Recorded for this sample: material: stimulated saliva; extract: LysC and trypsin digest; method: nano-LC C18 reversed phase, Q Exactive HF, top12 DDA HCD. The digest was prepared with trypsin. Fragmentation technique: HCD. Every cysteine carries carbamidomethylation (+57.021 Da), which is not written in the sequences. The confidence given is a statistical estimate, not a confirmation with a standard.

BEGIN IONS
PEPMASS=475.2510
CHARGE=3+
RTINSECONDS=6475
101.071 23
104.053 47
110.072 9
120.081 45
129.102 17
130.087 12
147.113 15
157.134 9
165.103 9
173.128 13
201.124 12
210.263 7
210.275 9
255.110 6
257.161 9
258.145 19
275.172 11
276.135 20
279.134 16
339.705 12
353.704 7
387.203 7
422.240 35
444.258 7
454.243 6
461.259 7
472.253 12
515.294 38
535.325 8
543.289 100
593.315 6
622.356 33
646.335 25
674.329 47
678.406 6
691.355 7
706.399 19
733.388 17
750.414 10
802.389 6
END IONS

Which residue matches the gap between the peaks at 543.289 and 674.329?
The peaks are 131.040 apart, matching methionine (M) with residue mass 131.040.

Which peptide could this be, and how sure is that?
#1 DRISAMQSIFQK, almost certain

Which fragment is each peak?
101.071: immonium Q | 104.053: immonium M | 120.081: immonium F | 129.102: y1-H2O | 130.087: y1-NH3 | 147.113: y1 | 173.128: internal IS-CO | 201.124: internal IS | 255.110: b2-NH3 | 257.161: y2-H2O | 258.145: y2-NH3 | 275.172: y2 | 276.135: internal FQ | 422.240: y3 | 444.258: a4 | 454.243: b4-H2O | 472.253: b4 | 515.294: a5 | 535.325: y4 | 543.289: b5 | 622.356: y5 | 646.335: a6 | 674.329: b6 | 733.388: y6-NH3 | 750.414: y6 | 802.389: b7

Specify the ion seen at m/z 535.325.
The peak at m/z 535.325 belongs to y4, i.e. the last 4 residues (IFQK), charge 1+.

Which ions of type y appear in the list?
y1, y2, y3, y4, y5 and y6.